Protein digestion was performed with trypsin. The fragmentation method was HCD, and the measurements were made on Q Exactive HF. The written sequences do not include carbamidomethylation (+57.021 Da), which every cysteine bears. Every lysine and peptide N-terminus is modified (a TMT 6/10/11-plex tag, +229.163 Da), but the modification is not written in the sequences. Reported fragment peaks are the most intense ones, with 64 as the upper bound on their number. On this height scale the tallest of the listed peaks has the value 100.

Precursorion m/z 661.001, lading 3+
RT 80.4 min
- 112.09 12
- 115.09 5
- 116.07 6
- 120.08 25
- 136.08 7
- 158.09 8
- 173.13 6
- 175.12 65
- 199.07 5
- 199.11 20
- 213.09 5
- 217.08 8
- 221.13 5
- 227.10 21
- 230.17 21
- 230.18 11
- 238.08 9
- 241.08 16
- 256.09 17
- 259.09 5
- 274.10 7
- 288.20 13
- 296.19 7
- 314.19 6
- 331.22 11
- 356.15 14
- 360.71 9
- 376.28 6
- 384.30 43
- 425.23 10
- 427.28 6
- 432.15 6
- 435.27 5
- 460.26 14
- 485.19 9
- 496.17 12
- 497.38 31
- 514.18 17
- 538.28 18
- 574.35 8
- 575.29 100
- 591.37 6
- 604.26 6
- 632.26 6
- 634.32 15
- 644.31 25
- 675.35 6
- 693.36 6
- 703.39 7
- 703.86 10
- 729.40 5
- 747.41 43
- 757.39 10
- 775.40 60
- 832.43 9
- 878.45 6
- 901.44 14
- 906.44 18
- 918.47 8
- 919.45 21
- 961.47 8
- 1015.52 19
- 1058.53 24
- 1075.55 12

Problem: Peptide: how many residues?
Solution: Peptide length = 14 residues.

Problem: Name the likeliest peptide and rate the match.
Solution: TEDSLMPEEEFLRR, probability 99%

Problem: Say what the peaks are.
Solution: 112.09 [imm R-NH3]; 120.08 [imm F]; 158.09 [y1-NH3]; 175.12 [y1]; 199.11 [internal PE-CO]; 227.10 [internal PE]; 230.17 [intact tag]; 241.08 [internal EE-H2O]; 259.09 [internal EE]; 296.19 [y4²⁺]; 314.19 [y2-NH3]; 331.22 [b1]; 356.15 [internal PEE]; 360.71 [y5²⁺]; 425.23 [y6²⁺]; 427.28 [y3-NH3]; 460.26 [b2]; 485.19 [internal PEEE]; 538.28 [y8²⁺]; 574.35 [y4-NH3]; 575.29 [b3]; 591.37 [y4]; 632.26 [internal PEEEF]; 644.31 [b4-H2O]; 703.39 [y5-NH3]; 703.86 [y11²⁺]; 747.41 [a5]; 757.39 [b5-H2O]; 775.40 [b5]; 832.43 [y6-NH3]; 878.45 [a6]; 906.44 [b6]; 961.47 [y7-NH3]; 1058.53 [y8-NH3]; 1075.55 [y8]

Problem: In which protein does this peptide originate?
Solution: Splicing factor 3A subunit 1 (SF3A1, Q15459), residues 687 to 700.